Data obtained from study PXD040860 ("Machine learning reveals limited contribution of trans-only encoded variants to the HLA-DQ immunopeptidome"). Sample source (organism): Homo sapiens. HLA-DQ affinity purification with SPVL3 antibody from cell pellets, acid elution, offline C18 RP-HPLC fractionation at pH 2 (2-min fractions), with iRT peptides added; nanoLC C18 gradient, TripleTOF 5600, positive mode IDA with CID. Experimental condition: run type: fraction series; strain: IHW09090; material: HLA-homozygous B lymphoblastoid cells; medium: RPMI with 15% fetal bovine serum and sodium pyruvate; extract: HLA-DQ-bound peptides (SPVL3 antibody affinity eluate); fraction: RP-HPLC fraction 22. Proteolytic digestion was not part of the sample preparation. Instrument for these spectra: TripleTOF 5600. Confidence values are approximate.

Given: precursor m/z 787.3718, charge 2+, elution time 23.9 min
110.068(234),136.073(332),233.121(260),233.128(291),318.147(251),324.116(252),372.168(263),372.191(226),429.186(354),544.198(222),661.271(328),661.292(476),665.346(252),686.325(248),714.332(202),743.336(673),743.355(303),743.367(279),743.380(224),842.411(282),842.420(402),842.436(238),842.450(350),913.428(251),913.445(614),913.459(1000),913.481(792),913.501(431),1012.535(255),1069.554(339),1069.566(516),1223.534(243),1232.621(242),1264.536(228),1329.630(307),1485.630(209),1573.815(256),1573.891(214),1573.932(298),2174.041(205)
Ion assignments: 372.168 y3 +HCL | 429.186 y4 +G | 686.325 y7 +GTV | 743.355 y8 +G | 842.420 y9 +V | 913.459 y10 +A | 1012.535 y11 +V | 1069.554 y12 +G | 1232.621 y13 +Y | 665.346 y14^2 +P | 661.292 b6 | 324.116 b3-18 | 544.198 b5-18 | 318.147 internal PYG | 136.073 immonium Y
Candidates, best first:
1) EDPYGVAVGGTVGHCL | 0.99
PTMs: none | Formula: C68H104N18O23S | Calculated monoisotopic mass: 1572.7242 Da | Mass error: +3.1 ppm | Intensity explained: 39% | Protein: Putative divalent cation/proton antiporter TMEM165 (TMEM165, Q9HC07) | Position in protein: 264-279 | Measured neutral mass: 1572.729 Da